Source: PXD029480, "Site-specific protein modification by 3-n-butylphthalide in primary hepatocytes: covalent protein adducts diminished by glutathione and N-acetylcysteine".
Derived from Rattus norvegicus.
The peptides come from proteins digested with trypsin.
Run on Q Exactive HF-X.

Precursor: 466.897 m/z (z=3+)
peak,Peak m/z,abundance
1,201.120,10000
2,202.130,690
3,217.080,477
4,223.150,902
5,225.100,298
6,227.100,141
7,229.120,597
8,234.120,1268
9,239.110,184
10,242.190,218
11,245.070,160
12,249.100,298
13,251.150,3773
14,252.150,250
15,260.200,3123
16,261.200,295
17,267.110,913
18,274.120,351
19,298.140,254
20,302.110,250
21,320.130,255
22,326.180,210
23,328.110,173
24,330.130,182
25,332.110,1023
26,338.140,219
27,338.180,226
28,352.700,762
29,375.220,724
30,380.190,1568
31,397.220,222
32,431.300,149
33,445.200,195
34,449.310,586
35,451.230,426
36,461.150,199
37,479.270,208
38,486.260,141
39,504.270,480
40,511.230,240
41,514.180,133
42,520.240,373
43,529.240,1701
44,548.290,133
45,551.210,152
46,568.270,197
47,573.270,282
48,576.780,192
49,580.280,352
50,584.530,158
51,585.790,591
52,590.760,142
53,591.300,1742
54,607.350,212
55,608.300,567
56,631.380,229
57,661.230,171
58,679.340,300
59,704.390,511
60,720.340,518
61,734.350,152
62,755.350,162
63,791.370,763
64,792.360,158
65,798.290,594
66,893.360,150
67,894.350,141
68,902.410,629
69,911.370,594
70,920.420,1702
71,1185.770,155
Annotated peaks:
a2: 201.12
ES internal: 217.08
b2: 229.12
HE-H2O internal: 249.10
LH internal: 251.15
y2: 260.20
HE internal: 267.11
EAE internal: 330.13
SED internal: 332.11
y3: 375.22
LHE internal: 380.19
LHEA internal: 451.23
ESED internal: 461.15
b4: 479.27
y4-H2O: 486.26
y4: 504.27
y9-H2O 2+: 520.24
y9 2+: 529.24
y10-H2O 2+: 576.78
y10 2+: 585.79
y5: 591.30
b5: 608.30
b6: 679.34
y6: 720.34
y7: 791.37
y8-H2O: 902.41
y8: 920.42
Possible peptides:
#1 DILHEAESEDLK	near certain, 99%
Mods: none
Calculated monoisotopic mass: 1397.6674 Da
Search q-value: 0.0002
Taxon: Rattus norvegicus
Neutral mass: 1397.669 Da
Specificity: one end was not made by the enzyme